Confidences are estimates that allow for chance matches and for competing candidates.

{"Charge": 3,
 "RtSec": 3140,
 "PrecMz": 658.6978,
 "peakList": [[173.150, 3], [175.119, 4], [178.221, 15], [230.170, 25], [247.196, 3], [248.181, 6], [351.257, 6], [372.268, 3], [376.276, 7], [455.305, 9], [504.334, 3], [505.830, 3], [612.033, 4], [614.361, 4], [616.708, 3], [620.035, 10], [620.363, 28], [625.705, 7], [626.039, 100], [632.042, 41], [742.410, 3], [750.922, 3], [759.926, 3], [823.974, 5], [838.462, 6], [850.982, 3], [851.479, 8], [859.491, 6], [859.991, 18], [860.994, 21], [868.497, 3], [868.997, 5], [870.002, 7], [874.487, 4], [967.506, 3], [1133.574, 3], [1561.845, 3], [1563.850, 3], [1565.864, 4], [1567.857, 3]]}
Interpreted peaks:
* 376.276 = y1 +K[TMT6plex]
* 504.334 = y2 +Q
* 838.462 = y5 +GNY
* 967.506 = y6 +E
* 372.268 = b2^2+ +[TMT6plex]-K[TMT6plex]R
* 1133.574 = y8-H3PO4
* 455.305 = b4-H3PO4^2+
* 750.922 = b9-H3PO4^2+
* 626.039 = parent-H3PO4^3+
* 230.170 = cleaved tag
Best hit: [TMT6plex]-K[TMT6plex]RPS[Phospho]EGNYQK[TMT6plex], probability 0.99
Elemental formula: C75[13C]12H144N20[15N]3O26P
Monoisotopic mass: 1973.0704 Da
Intensity explained: 41%
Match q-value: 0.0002
Organism: Mus musculus
Neutral mass: 1973.072 Da
Order not shown by the fragments: K1-R2, P3-S4, G6-Y8

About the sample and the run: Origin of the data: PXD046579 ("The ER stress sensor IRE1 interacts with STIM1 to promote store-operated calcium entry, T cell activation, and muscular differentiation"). The sample was obtained from Mus musculus. Conditions of this sample: strain: mouse embryonic fibroblasts; material: cells; medium: 25 mM glucose medium; extract: Fe-NTA phosphopeptide enrichment; mixed genotypes: IRE1 knockout and IRE1 knockout with IRE1-HA re-expression. Proteolytic enzyme: trypsin. Precursors were fragmented using HCD; instrument: Orbitrap Fusion Lumos.